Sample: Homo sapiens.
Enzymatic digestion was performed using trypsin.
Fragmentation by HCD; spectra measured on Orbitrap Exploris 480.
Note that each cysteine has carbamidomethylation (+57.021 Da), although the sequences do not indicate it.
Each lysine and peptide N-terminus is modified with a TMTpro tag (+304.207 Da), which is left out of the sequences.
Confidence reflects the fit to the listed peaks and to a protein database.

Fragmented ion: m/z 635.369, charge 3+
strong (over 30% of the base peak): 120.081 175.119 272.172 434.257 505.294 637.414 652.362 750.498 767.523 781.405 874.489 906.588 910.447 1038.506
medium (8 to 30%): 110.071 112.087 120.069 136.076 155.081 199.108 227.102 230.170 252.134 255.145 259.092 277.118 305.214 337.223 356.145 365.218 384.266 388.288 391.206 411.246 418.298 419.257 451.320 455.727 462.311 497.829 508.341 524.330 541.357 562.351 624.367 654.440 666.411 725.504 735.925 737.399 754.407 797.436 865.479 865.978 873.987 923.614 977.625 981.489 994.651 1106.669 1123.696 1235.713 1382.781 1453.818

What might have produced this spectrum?
- EAFEEAGVLLLRPR	near certain

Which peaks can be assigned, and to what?
R-NH3 immonium: 112.09
F immonium: 120.08
y1: 175.12
y2-NH3: 255.15
int EE: 259.09
y2: 272.17
int FE: 277.12
tag ion: 305.21
y6++: 384.27
y3-NH3: 411.25
b1: 434.26
y8++: 462.31
y9++: 497.83
b2: 505.29
y4-NH3: 524.33
y4: 541.36
y10++: 562.35
a3: 624.37
y5-NH3: 637.41
b3: 652.36
y5: 654.44
y13++: 735.93
y6-NH3: 750.50
y6: 767.52
b4: 781.41
y8-NH3: 906.59
b5: 910.45
y8: 923.61
y9-NH3: 977.63
b6: 981.49
y9: 994.65
b7: 1038.51
y10-NH3: 1106.67
y10: 1123.70
y11-NH3: 1235.71
y12-NH3: 1382.78
y13-NH3: 1453.82

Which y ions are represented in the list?
y1, y2, y4, y5, y6, y8, y9, y10 and y13.

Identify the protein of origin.
Acyl-coenzyme A diphosphatase NUDT19 (NUDT19, A8MXV4), residues 131 to 144.